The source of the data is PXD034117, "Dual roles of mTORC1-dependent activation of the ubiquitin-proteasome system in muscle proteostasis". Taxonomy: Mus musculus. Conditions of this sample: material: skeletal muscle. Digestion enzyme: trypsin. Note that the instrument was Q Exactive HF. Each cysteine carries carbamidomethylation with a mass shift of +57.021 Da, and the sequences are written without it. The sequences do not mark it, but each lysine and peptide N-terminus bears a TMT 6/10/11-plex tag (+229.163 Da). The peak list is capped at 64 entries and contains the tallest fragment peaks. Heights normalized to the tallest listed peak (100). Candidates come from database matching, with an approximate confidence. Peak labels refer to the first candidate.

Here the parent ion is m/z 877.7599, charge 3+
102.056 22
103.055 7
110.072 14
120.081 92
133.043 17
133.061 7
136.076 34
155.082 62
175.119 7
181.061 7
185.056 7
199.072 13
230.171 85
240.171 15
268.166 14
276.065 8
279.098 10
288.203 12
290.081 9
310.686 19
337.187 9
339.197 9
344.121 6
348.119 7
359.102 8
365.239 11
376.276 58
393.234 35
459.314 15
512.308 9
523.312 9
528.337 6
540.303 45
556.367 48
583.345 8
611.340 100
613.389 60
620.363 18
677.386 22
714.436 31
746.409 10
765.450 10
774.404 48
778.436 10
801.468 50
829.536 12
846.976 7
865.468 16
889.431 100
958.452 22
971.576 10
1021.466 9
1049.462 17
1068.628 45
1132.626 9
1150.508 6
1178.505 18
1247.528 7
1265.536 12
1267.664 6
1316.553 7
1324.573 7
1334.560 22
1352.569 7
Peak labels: 376.276 is y1 +K, 523.312 is y2 +M(ox), 620.363 is y3 +P, 310.686 is y3++, 677.386 is y4 +G, 339.197 is y4++, 778.436 is y5 +T, 865.468 is y6 +S, 1132.626 is y9 +PGI, 393.234 is b1 +Y, 540.303 is b2 +F, 611.340 is b3 +A, 774.404 is b4 +Y, 889.431 is b5 +D, 1049.462 is b6 +C, 1178.505 is b7 +E, 1265.536 is b8 +S, 1352.569 is b9 +S, 459.314 is y2-CH4SO, 556.367 is y3-CH4SO, 613.389 is y4-CH4SO, 714.436 is y5-CH4SO, 801.468 is y6-CH4SO, 971.576 is y8-CH4SO, 1068.628 is y9-CH4SO, 1247.528 is b8-H2O, 1334.560 is b9-H2O, 365.239 is a1, 512.308 is a2, 583.345 is a3, 746.409 is a4, 1021.466 is a6, 1150.508 is a7, 1324.573 is a9, 155.082 is PG internal, 268.166 is PGI internal, 276.065 is DC internal, 279.098 is YD internal, 290.081 is CE internal, 102.056 is immonium E, 120.081 is immonium F, 133.043 is immonium C(cam), 136.076 is immonium Y, 230.171 is tag ion
Candidate peptides:
1. YFAYDCESSFPGISTGPM(ox)K, probability 0.99
Theoretical neutral mass: 2630.2439 Da
Error: +5.3 ppm
Matched intensity: 87%
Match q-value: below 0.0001
Order not fixed by the main ion series: P11-I13